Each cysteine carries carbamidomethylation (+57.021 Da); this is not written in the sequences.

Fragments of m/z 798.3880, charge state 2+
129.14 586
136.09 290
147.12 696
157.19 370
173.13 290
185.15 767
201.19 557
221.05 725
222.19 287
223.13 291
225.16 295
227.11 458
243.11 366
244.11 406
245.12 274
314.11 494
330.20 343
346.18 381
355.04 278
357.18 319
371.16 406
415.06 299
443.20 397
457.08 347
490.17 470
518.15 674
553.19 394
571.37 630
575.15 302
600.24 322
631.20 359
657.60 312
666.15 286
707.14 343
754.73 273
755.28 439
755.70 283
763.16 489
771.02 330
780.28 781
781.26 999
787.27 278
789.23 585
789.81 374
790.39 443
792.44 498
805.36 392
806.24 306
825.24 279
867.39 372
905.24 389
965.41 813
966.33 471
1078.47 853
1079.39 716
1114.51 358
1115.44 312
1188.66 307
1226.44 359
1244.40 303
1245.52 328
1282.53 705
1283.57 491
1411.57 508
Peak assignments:
147.12  y1
805.36  y7
965.41  y8
1078.47  y9
1282.53  y11
1411.57  y12
754.73  y13^2
185.15  b2
314.11  b3
371.16  b4
129.14  y1-H2O
787.27  y7-H2O
157.19  a2
518.15  y4 or b5
631.20  b6 or y5
789.23  precursor-H2O^2
966.33  y8 M+1
1079.39  y9 M+1
1283.57  y11 M+1
Top hit: SPEGFLCSSIEELK, very high, 99%
Elemental formula: C69H110N16O25S | Intensity explained: 37% | Backbone bonds with an ion: 8 of 13 | From protein: PAN2-PAN3 deadenylation complex catalytic subunit Pan2 (Pan2, Q8BGF7) | Protein positions: 784-797 | Protein's organism: Mus musculus | Measured neutral mass: 1594.761 Da

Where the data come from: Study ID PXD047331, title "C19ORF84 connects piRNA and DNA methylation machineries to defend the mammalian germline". The sample was obtained from Mus musculus. Proteins were cut into peptides with trypsin. Note that the data were acquired on Orbitrap Fusion Lumos with HCD fragmentation. The fragment scans are low resolution (about ±0.5 m/z).